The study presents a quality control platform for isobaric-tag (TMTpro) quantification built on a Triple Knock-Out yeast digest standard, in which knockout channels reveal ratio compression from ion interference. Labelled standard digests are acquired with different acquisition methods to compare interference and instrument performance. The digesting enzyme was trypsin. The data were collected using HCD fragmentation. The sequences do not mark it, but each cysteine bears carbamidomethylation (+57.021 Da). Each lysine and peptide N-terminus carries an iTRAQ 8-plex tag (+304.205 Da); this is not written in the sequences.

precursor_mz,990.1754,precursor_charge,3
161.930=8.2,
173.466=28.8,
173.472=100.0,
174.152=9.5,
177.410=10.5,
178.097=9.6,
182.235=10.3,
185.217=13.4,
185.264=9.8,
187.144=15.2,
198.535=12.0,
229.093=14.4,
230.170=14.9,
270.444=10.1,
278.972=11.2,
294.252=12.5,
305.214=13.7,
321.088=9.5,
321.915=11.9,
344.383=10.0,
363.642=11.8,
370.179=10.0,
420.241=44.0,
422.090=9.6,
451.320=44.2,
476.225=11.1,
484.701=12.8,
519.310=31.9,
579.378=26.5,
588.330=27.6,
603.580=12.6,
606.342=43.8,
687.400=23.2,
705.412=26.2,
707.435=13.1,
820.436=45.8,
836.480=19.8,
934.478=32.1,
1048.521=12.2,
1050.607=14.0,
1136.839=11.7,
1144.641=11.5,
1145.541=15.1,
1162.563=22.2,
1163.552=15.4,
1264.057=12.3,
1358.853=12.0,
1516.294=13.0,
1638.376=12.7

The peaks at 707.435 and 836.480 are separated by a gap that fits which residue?
The gap equals 129.045 and corresponds to glutamate (E), which has a residue mass of 129.043.

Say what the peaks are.
820.436: b5+, 451.320: y1+, 420.241: b1+, 606.342: b3+, 934.478: b6+, 519.310: b2+, 588.330: b3-H2O+, 579.378: y2+, 705.412: b4+, 687.400: b4-H2O+, 1162.563: b8+, 836.480: y4+, 1163.552: b8+ M+1, 1145.541: b8-NH3+, 229.093: int(NN), 1050.607: y6+, 305.214: tag ion, 707.435: y3+, 1048.521: b7+

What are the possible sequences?
DVSVDNNNVNDQSNVTLEQQK, 99%

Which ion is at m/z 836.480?
m/z: 836.480 | Ion: y4+ | Description: the last 4 residues (EQQK), charge 1+

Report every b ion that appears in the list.
b1, b2, b3, b4, b5, b6, b7 and b8.